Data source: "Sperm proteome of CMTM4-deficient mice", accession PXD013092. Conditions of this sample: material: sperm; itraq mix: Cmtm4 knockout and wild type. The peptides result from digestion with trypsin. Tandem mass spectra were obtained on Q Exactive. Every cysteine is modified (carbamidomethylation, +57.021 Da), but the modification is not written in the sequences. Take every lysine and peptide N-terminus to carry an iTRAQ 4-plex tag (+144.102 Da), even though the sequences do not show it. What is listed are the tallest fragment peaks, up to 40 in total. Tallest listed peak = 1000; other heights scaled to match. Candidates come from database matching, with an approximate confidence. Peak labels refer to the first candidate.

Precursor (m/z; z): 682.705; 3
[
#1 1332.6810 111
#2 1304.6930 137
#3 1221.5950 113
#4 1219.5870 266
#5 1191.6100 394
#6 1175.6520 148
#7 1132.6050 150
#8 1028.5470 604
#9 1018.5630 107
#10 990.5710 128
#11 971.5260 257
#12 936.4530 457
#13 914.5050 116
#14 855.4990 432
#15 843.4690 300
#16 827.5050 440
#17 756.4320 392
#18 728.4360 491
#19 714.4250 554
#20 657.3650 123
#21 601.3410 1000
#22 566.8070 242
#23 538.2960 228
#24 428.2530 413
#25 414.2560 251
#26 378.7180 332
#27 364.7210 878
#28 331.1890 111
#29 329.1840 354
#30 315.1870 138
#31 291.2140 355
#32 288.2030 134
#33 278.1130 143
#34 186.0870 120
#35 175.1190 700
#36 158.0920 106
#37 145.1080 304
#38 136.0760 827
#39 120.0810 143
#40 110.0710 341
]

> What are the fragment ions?
y1 175.1190
y2 288.2030
y5 601.3410
y6 714.4250
y7 843.4690
y8 914.5050
y9 971.5260
y10 1028.5470
y11 1191.6100
b4 657.3650
b4^2 329.1840
b5 756.4320
b5^2 378.7180
b6 855.4990
b6^2 428.2530
b7 1018.5630
b8^2 538.2960
b9 1132.6050
b9^2 566.8070
b11 1332.6810
y1-NH3 158.0920
a5 728.4360
a6 827.5050
a7 990.5710
a11 1304.6930
internal GQ 186.0870
internal YGG 278.1130
immonium Y 136.0760
intact tag 145.1080

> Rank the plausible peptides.
VRPCVVYGGAEIGQQIR
How sure: confident, 99%

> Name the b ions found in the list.
b4, b5, b6, b7, b8, b9 and b11.